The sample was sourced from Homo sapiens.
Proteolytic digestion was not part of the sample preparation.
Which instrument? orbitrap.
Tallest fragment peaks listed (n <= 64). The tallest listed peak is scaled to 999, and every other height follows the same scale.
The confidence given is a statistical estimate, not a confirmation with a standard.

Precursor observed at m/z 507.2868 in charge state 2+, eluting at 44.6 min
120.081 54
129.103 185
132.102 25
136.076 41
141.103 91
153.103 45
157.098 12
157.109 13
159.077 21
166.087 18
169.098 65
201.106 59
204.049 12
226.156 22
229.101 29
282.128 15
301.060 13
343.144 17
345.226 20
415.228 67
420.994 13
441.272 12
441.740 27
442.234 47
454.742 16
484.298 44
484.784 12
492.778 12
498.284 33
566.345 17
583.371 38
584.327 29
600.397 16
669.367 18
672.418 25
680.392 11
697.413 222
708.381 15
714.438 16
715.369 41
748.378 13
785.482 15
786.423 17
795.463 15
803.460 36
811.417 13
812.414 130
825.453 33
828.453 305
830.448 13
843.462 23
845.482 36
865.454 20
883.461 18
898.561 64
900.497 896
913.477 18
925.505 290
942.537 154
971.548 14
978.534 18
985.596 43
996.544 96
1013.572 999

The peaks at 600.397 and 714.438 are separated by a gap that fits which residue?
The gap comes to 114.041. The residue that fits is asparagine (N), residue mass 114.043.

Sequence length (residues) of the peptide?
The peptide has 9 residues.

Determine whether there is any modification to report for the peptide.
Negative.

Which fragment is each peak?
y1 +L 132.102 | y3 +RG 345.226 | y5 +VR 600.397 | y6 +N 714.438 | y7 +M 845.482 | y8 +P 942.537 | b2 +AP 169.098 | b7 825.453 | b8++ +G 441.740 | y4-NH3 484.298 | y5-NH3 583.371 | y6-NH3 697.413 | y7-NH3 828.453 | y8-NH3 925.505 | b3-H2O 282.128 | b8-NH3 865.454 | a2 141.103 | prec-H2O++ 498.284 | prec 1013.572 | PMN internal 343.144

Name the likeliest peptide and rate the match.
APMNVRRGL - near certain

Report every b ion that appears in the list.
b2, b7 and b8.

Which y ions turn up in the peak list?
y1, y3, y5, y6, y7 and y8.

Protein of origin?
Kelch-like protein 12 (KLHL12, Q53G59), residues 363 to 371.

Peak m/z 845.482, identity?
The m/z 845.482 peak is y7, meaning the last 7 residues (MNVRRGL), charge 1+.